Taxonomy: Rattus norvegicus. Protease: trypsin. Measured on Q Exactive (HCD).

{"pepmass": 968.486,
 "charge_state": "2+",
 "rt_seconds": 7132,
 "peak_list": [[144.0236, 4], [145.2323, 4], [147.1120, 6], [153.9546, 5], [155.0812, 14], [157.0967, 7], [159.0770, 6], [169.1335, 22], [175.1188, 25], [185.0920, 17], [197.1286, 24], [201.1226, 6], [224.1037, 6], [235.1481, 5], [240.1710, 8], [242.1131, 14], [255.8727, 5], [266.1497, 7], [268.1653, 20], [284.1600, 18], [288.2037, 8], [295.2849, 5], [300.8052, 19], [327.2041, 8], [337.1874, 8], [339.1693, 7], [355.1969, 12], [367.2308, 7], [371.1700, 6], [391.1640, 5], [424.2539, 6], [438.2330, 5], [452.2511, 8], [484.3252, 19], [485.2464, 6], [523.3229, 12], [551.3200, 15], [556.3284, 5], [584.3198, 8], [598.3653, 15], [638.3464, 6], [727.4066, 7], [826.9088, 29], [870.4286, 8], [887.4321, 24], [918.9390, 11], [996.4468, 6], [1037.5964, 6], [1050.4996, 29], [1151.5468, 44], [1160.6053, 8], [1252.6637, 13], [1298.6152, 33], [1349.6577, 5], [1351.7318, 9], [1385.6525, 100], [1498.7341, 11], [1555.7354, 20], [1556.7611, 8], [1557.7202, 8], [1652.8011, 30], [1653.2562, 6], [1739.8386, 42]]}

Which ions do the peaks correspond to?
175.1188 -> y1 | 288.2037 -> y2 | 484.3252 -> y4 | 598.3653 -> y5 | 727.4066 -> y6 | 887.4321 -> y7 | 1050.4996 -> y8 | 1151.5468 -> y9 | 1298.6152 -> y10 | 1385.6525 -> y11 | 1498.7341 -> y12 | 1555.7354 -> y13 | 1652.8011 -> y14 | 826.9088 -> y14++ | 1739.8386 -> y15 | 870.4286 -> y15++ | 918.9390 -> y16++ | 197.1286 -> b2 | 284.1600 -> b3 | 438.2330 -> b5 | 551.3200 -> b6 | 638.3464 -> b7 | 266.1497 -> b3-H2O | 169.1335 -> a2 | 523.3229 -> a6 | 155.0812 -> int PG | 157.0967 -> int PS-CO | 185.0920 -> int PS | 201.1226 -> int IS | 224.1037 -> int SPG-H2O | 242.1131 -> int SPG | 268.1653 -> int PGI | 355.1969 -> int SPGI | 424.2539 -> int NPVL | 452.2511 -> int PSPGI

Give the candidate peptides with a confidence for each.
- VPSPGISFTYC[Carbamidomethyl]ENPVLR [99%]

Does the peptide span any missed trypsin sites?
Missed cleavages: none.